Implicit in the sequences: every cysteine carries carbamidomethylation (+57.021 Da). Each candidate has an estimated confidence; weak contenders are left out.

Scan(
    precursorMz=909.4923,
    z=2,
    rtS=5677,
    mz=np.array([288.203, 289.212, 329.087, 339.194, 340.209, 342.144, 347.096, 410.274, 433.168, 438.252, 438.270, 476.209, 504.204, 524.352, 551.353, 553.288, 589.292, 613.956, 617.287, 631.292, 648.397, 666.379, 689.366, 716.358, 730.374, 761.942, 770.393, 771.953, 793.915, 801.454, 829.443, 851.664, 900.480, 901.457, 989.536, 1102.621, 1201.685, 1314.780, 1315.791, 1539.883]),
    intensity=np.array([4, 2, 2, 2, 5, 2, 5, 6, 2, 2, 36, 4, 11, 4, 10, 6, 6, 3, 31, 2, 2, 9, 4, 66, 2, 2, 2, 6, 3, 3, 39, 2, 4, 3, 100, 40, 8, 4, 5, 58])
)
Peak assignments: y2 +LR = 288.203 | y9 = 989.536 | y10 +I = 1102.621 | y11 +V = 1201.685 | y12 +L = 1314.780 | y15 +PGA = 1539.883 | b4 = 433.168 | b5 +A = 504.204 | b6 +L = 617.287 | b7 +V = 716.358 | b8 +I = 829.443 | y15-NH3²⁺ = 761.942 | a5 = 476.209 | a6 = 589.292 | precursor-H2O²⁺ = 900.480 | int. PGALV = 438.270 | int. PGALVI = 551.353 | y12 13C = 1315.791
Sequence: YDPGALVIPFSGALELR
Estimated probability: 90%
Alternatives: none found
PTMs: none | Elemental formula: C85H132N20O24 | Precursor error: -1.3 ppm | Cleavages seen: 7 of 16 | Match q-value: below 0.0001 | Species: Bos taurus | Measured neutral mass: 1816.970 Da | Order taken from the database: Y1-D2, P3-G4, P9-E15, L16-R17

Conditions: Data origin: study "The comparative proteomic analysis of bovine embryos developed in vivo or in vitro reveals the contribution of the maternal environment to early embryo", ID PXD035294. The specimen is from Bos taurus. The sample: material: pool of 4 embryos; time: 8-12 cell stage. The digestion used trypsin. The instrument used was timsTOF.